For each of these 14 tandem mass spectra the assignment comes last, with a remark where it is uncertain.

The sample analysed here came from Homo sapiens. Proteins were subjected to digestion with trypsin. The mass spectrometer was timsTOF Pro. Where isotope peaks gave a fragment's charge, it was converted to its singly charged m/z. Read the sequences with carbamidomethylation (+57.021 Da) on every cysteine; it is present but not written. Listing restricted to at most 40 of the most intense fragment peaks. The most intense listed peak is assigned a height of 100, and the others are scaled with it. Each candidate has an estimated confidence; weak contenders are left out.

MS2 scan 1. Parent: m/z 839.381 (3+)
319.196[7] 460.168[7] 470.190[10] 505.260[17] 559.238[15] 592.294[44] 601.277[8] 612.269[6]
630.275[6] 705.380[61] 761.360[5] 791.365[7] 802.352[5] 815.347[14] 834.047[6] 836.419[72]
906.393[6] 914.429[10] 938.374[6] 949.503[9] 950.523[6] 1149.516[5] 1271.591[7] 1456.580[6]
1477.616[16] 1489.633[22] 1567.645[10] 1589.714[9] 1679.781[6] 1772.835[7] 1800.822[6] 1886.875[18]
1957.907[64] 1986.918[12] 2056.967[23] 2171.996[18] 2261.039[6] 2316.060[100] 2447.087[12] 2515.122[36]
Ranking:
- NVNSNTGM(ox)QTTENYLTEKGNER: uncertain
Peak assignments:
y16 1886.88
b6 630.28
b6-H2O 612.27

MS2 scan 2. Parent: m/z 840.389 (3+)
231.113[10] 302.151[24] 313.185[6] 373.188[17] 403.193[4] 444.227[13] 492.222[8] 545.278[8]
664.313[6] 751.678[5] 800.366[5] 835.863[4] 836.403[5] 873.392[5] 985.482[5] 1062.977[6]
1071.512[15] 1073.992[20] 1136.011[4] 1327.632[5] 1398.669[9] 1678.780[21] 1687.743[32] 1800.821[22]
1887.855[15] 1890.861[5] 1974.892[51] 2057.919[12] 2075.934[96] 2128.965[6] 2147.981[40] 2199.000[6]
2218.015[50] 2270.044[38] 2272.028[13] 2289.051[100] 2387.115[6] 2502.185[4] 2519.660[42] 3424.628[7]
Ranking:
- MVAAATSSLCEAANASVQGHASEEK: secure
Mods: only the fixed ones
Molecular formula: C101H167N31O40S2
Cleavages seen: 11 of 24
Protein: Talin-2 (TLN2, Q9Y4G6)
Protein positions: 2400-2424
Taxon: Homo sapiens
Order not fixed by the main ion series: M1-V2, C10-E11, A13-A15, S16-K25
Peak assignments:
y10 1071.51
y13 1327.63
y13++ 664.31
y14 1398.67
y16 1687.74
y17 1800.82
y18 1887.86
y19 1974.89
y20 2075.93
y21++ 1073.99
y22 2218.02
y23 2289.05
b2 231.11
b3 302.15
b4 373.19
b5 444.23
b6 545.28
y16-NH3++ 835.86
y20-H2O 2057.92
y21-H2O 2128.97
y23-NH3 2272.03
y23-H2O++ 1136.01
internal VAAA 313.19

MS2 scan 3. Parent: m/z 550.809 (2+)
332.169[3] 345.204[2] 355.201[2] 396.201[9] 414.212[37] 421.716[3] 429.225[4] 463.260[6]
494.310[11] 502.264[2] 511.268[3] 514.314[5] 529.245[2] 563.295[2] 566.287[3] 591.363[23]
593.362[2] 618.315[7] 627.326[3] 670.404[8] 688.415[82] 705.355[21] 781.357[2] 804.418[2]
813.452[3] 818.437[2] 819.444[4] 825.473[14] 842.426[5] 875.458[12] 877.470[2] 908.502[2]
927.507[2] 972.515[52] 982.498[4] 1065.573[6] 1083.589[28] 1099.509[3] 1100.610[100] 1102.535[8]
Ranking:
- KPGLSISENR: secure
Mods: none
Molecular formula: C46H81N15O16
Cleavages seen: 5 of 9
Protein: Hemicentin-1 (HMCN1, Q96RW7)
Protein positions: 2147-2156
Taxon: Homo sapiens
Order not fixed by the main ion series: I6-R10
Peak assignments:
y5 618.32
y6 705.36
y7 818.44
y8 875.46
y9 972.52
y8-H2O++ 429.23
precursor 1100.61

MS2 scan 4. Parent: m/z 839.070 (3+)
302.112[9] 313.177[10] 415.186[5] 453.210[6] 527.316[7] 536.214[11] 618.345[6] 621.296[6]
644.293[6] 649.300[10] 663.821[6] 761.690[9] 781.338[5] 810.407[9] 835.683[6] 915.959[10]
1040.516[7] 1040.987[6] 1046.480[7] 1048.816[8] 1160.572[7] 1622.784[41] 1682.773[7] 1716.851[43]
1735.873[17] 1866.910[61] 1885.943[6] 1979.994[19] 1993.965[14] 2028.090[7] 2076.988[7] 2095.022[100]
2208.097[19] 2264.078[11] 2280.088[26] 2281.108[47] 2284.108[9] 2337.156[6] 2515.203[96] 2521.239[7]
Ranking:
- AYWDIMISNHQNSNRYLYAR: probable
Mods: none
Molecular formula: C112H163N33O32S
Cleavages seen: 6 of 19
Protein: Serum amyloid A-4 protein (SAA4, P35542)
Protein positions: 38-57
Taxon: Homo sapiens
Order not fixed by the main ion series: A1-Y2, S8-R20
Peak assignments:
y13 1622.78
y14 1735.87
y15 1866.91
y16 1979.99
y17 2095.02
y18 2281.11
b4 536.21
b5 649.30
y18-NH3 2264.08
precursor 2515.20
internal WD 302.11

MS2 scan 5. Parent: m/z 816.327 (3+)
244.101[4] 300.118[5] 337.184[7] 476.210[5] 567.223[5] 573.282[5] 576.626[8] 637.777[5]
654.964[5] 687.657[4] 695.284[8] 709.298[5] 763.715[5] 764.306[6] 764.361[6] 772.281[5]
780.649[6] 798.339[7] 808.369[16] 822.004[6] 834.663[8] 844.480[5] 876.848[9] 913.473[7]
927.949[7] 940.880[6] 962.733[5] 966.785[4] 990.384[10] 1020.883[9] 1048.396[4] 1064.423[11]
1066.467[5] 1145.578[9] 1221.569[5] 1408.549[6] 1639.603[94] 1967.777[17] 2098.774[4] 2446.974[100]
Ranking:
- VGYCSQIPNCDMSHGQDCYR: probable
Mods: only the fixed ones
Molecular formula: C98H147N31O35S4
Cleavages seen: 5 of 19
Protein: Hepatocyte growth factor (HGF, P14210)
Protein positions: 374-393
Taxon: Homo sapiens
Order not fixed by the main ion series: V1-Y3, P8-R20
Peak assignments:
y13 1639.60
y14++ 876.85
y15++ 940.88
y16 1967.78
y17++ 1064.42
b5 567.22
b6 695.28
b7 808.37
b12-NH3 1408.55
precursor 2446.97

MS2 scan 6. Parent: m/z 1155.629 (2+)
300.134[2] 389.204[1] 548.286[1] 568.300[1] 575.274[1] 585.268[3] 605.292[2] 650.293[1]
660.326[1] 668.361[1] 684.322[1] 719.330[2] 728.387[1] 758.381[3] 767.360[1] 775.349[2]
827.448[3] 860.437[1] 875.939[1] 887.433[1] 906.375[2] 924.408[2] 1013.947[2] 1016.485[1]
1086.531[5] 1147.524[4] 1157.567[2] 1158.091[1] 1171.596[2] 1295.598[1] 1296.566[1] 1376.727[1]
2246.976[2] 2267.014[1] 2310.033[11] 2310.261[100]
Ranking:
- AELLVTEAPSKPITVTVEEQR: uncertain
Peak assignments:
y5 660.33
y7 860.44
b8 827.45
precursor 2310.26

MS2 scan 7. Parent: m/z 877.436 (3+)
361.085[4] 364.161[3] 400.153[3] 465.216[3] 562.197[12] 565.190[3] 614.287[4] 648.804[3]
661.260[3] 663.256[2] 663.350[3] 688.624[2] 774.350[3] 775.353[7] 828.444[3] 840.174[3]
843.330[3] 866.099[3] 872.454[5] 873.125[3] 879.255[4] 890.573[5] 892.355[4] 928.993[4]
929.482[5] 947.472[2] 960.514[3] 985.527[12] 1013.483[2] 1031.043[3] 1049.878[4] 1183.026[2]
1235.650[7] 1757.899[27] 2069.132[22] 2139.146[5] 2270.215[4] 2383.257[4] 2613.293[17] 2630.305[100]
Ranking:
- CSNEAVLVATFHPTDPTVLITCGK: probable
Mods: only the fixed ones
Molecular formula: C114H184N30O37S2
Cleavages seen: 8 of 23
Protein: Echinoderm microtubule-associated protein-like 2 (EML2, O95834)
Protein positions: 203-226
Taxon: Homo sapiens
Order not fixed by the main ion series: N3-A5, A9-I20, C22-K24
Peak assignments:
y3 364.16
y4 465.22
y16 1757.90
y17++ 928.99
y18++ 985.53
y19 2069.13
y22 2383.26
y23++ 1235.65
b5 562.20
b6 661.26
b7 774.35
precursor 2630.31

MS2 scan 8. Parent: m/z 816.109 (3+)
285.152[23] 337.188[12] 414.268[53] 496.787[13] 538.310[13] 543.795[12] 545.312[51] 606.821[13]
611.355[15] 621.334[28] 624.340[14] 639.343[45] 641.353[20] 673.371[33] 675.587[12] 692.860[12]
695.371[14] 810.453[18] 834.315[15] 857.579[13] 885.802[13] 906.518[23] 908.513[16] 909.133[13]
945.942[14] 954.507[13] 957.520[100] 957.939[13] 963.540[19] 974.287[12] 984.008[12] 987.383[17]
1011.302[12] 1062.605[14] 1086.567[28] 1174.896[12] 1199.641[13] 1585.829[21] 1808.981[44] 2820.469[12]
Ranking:
- GPTVGGGLPGIGVQGLEGNLQMPGIK: probable
Mods: none
Molecular formula: C107H180N30O33S
Cleavages seen: 10 of 25
Protein: Neuroblast differentiation-associated protein AHNAK (AHNAK, Q09666)
Protein positions: 5473-5498
Taxon: Homo sapiens
Order not fixed by the main ion series: G1-L8, P9-I11, Q14-G15, G18-L20, P23-K26
Peak assignments:
y4 414.27
y5 545.31
y6 673.37
y6++ 337.19
y9 957.52
y10 1086.57
y11 1199.64
y13++ 692.86
b8 639.34
b11 906.52
b12 963.54
b13 1062.61
b8-H2O 621.33
a8 611.36

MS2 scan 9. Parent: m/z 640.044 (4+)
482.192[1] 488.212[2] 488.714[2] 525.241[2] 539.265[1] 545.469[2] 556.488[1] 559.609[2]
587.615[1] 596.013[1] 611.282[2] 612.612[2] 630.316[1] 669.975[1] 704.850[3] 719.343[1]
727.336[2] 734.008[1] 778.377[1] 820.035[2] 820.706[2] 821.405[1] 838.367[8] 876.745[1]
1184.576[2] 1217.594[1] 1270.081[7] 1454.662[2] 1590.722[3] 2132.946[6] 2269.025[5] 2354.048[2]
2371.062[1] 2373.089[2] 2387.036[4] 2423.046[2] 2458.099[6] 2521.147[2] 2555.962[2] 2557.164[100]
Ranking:
- VSTHDQELGHLNNHHGGSSSSGGSR: probable
Mods: none
Molecular formula: C101H157N39O40
Cleavages seen: 10 of 24
Protein: EMILIN-1 (EMILIN1, Q9Y6C2)
Protein positions: 251-275
Taxon: Homo sapiens
Order not fixed by the main ion series: T3-H4, D5-E7, L8-G9, N12-H14, G16-S19, S20-R25
Peak assignments:
y10 838.37
y11++ 488.21
y15++ 727.34
y16 1590.72
y18+++ 587.62
y21 2132.95
y23 2371.06
y24 2458.10
y24+++ 820.04
b11 1217.59
b19+++ 669.98
y23-NH3 2354.05
precursor 2557.16

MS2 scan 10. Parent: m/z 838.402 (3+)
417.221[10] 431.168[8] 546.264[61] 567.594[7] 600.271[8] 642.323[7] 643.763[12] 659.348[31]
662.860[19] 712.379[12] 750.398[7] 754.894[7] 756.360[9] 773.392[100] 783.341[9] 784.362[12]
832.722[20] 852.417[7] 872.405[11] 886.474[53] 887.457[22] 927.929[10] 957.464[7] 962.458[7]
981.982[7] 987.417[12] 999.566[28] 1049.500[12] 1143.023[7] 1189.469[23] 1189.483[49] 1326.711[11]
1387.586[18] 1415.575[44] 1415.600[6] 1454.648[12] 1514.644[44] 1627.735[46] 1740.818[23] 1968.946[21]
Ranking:
- RLSENAFDLEAM(ox)SM(ox)LNRAQER: uncertain
Peak assignments:
y5 659.35
y6 773.39
y7 886.47
y16++ 957.46
b14 1627.74
b15 1740.82
b16++ 927.93
y5-NH3 642.32
y6-NH3 756.36
precursor-NH3+++ 832.72

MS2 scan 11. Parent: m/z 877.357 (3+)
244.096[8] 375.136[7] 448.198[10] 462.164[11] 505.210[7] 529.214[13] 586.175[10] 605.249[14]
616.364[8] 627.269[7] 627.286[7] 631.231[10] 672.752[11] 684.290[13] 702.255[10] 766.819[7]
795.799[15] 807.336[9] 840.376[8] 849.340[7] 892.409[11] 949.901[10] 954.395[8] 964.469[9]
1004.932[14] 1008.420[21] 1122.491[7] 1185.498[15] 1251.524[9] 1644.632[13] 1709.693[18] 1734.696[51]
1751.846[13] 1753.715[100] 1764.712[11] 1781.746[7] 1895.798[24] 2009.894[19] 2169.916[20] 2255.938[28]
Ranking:
- EMNSCLNADDLDLMNSSGGHSEPH: probable
Mods: only the fixed ones
Molecular formula: C103H160N32O43S3
Cleavages seen: 9 of 23
Order not fixed by the main ion series: E1-M2, A8-L11, D12-M14, N15-S16, S17-H24
Peak assignments:
y8 807.34
y10 1008.42
y13++ 684.29
y17 1781.75
y18 1895.80
y19++ 1004.93
y21 2255.94
y22++ 1185.50
b3 375.14
b4 462.16
y17-NH3 1764.71

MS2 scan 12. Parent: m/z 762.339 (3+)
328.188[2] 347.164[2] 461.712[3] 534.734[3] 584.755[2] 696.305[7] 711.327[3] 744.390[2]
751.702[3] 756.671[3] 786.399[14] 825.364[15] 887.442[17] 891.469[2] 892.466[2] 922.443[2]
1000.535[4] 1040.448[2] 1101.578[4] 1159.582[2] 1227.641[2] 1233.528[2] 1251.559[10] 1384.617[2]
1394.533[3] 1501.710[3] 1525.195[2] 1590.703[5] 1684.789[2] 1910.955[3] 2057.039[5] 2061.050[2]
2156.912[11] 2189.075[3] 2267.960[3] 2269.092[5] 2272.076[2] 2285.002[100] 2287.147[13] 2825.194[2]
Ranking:
- KPFGNSLFHMEDGEPYCEK: probable
Mods: only the fixed ones
Molecular formula: C101H145N25O32S2
Cleavages seen: 5 of 18
Protein: LIM domain-binding protein 3 (LDB3, O75112)
Protein positions: 641-659
Taxon: Homo sapiens
Order not fixed by the main ion series: P2-L7, H9-M10, E11-E14, P15-K19
Peak assignments:
y5 696.31
y11 1394.53
y18 2156.91
b7 744.39
b8 891.47
b10 1159.58
precursor-NH3+++ 756.67
precursor 2285.00

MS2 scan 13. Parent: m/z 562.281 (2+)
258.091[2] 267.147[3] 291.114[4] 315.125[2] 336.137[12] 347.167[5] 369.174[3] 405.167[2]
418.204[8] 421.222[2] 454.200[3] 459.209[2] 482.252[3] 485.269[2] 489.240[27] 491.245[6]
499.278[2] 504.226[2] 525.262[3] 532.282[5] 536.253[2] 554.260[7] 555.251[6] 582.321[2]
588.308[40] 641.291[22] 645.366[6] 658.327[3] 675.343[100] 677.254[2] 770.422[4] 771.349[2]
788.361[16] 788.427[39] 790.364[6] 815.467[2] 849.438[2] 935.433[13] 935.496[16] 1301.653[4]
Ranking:
- GMFLSVAAGDR: secure
Mods: none
Molecular formula: C48H78N14O15S
Cleavages seen: 7 of 10
Protein: Sushi domain-containing protein 2 (SUSD2, Q9UGT4)
Protein positions: 548-558
Taxon: Homo sapiens
Order not fixed by the main ion series: G1-M2, G9-R11
Peak assignments:
y3 347.17
y4 418.20
y5 489.24
y6 588.31
y7 675.34
y8 788.43
y9 935.50
b3 336.14
b5 536.25
y8-H2O 770.42
y10-NH3++ 525.26

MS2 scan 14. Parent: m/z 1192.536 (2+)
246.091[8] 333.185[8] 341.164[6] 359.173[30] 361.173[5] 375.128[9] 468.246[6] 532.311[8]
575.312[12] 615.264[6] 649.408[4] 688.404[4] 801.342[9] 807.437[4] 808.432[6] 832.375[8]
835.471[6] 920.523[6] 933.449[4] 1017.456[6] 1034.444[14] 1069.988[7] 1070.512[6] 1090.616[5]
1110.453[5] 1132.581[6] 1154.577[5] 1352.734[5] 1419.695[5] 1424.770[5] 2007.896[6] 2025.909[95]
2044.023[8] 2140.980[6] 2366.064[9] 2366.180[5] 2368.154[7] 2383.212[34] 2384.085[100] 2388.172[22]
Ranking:
- NMIPDTEMEEETEFLELGTR: probable
Mods: none
Molecular formula: C100H158N24O39S2
Cleavages seen: 7 of 19
Protein: Protein prune homolog 2 (PRUNE2, Q8WUY3)
Protein positions: 2734-2753
Taxon: Homo sapiens
Order not fixed by the main ion series: N1-M2, P4-E7, M8-E13, E16-L17, G18-R20
Peak assignments:
y3 333.19
y5 575.31
y6 688.40
y7 835.47
y17 2025.91
y18++ 1069.99
b2 246.09
b3 359.17
b7 801.34
y17-H2O 2007.90
b3-H2O 341.16